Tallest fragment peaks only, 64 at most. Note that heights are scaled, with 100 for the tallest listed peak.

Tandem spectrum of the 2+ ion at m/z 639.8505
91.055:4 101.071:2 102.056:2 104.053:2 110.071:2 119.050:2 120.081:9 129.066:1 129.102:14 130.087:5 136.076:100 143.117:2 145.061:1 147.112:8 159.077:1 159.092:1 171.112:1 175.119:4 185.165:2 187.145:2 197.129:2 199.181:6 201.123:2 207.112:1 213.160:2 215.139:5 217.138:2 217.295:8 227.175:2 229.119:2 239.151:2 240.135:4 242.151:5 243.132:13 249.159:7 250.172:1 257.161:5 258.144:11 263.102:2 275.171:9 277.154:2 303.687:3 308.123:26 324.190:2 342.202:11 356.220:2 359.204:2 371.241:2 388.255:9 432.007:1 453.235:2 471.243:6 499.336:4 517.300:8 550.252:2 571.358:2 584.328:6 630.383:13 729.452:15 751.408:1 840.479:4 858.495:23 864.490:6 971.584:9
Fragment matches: 147.112 is y1 +K, 275.171 is y2 +Q, 388.255 is y3 +I, 517.300 is y4 +E, 630.383 is y5 +L, 729.452 is y6 +V, 858.495 is y7 +E, 971.584 is y8 +L, 145.061 is b2 +SG, 308.123 is b3 +Y, 550.252 is b5 +LE, 129.102 is y1-H2O, 130.087 is y1-NH3, 257.161 is y2-H2O, 258.144 is y2-NH3, 356.220 is y6-H2O^2+, 840.479 is y7-H2O, 185.165 is int(VL-CO), 201.123 is int(EV-CO), 213.160 is int(VL), 215.139 is int(LE-CO), 229.119 is int(EV), 242.151 is int(IQ), 243.132 is int(LE), 249.159 is int(YL-CO), 277.154 is int(YL), 324.190 is int(LEV-H2O), 342.202 is int(LEV), 471.243 is int(EVLE), 101.071 is imm. Q, 102.056 is imm. E, 136.076 is imm. Y
Assignment: SGYLEVLEIQK
Assignment confidence: high
PTMs: none
Error: -0.2 ppm
Explained intensity: 78%
Backbone bonds with an ion: 9 of 10
Taxon: Streptococcus mutans
Measured neutral mass: 1277.686 Da
Order not shown by the fragments: S1-G2

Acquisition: Sampled organism(s): Streptococcus mutans serotype C. Conditions of this sample: material: cytoplasmic membrane; medium: Terleckyj defined medium; genotype: wild type. Enzymatic digestion was performed using trypsin. Data acquired on Q Exactive HF.